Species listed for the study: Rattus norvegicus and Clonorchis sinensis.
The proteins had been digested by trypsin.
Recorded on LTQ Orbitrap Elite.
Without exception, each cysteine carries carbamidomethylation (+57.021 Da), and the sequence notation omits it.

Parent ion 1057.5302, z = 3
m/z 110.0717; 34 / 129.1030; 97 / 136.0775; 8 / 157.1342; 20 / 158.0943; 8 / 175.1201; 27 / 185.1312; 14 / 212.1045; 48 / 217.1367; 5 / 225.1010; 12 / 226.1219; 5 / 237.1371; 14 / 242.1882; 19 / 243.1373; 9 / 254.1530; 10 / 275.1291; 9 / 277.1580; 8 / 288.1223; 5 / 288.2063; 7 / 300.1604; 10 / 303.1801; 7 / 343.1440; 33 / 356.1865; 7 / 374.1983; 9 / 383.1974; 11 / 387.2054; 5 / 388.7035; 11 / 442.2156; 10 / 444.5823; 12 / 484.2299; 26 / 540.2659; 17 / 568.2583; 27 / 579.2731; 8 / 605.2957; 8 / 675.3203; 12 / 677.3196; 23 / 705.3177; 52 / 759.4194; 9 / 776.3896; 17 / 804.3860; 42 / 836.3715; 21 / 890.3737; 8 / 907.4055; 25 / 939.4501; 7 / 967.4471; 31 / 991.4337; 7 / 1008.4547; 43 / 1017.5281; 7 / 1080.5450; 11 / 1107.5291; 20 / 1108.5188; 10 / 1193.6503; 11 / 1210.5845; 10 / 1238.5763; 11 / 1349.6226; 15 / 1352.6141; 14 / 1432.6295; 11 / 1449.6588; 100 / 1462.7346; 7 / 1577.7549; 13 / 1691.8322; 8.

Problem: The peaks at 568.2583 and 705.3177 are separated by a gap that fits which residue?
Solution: Delta = 137.0594; match: histidine (H) (residue mass 137.0589).

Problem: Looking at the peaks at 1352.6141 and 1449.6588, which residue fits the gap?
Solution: A difference of 97.0447 is observed; it matches proline (P), residue mass 97.0528.

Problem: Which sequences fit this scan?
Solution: ALMDHHVYLEGTLLKPNMVTAGQSCTQR, confident

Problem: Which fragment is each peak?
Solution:
  1449.6588 y13
  705.3177 b6
  212.1045 int. PN
  1008.4547 y9
  804.3860 b7
  110.0717 imm H
  343.1440 int. PNM
  967.4471 b8
  568.2583 b5
  175.1201 y1
  484.2299 b8 2+
  907.4055 y8
  677.3196 a6
  836.3715 y7
  157.1342 a2
  1107.5291 y10
  242.1882 int. LK
  776.3896 a7
  540.2659 a5
  1349.6226 b12-H2O
  237.1371 int. HV
  1352.6141 y12
  185.1312 b2
  1577.7549 y14
  675.3203 b12-H2O 2+
  1080.5450 b9
  1432.6295 y13-NH3
  1238.5763 y11
  442.2156 int. PNMV
  275.1291 int. HH
  243.1373 int. LE
  374.1983 int. HHV
  277.1580 int. YL
  136.0775 imm Y
  605.2957 b10 2+
  890.3737 y8-NH3
  158.0943 y1-NH3
  303.1801 y2
  991.4337 y9-NH3
  939.4501 a8
  1462.7346 b13-H2O
  387.2054 y3-NH3
  288.1223 int. EGT

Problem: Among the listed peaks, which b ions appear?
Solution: b2, b5, b6, b7, b8, b9 and b10.

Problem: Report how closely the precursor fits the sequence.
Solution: The error is +6.8 ppm, given a calculated m/z of 1057.5230.

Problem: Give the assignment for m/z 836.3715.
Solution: The peak at m/z 836.3715 comes from y7, that is, the last 7 residues (GQSCTQR), charge 1+.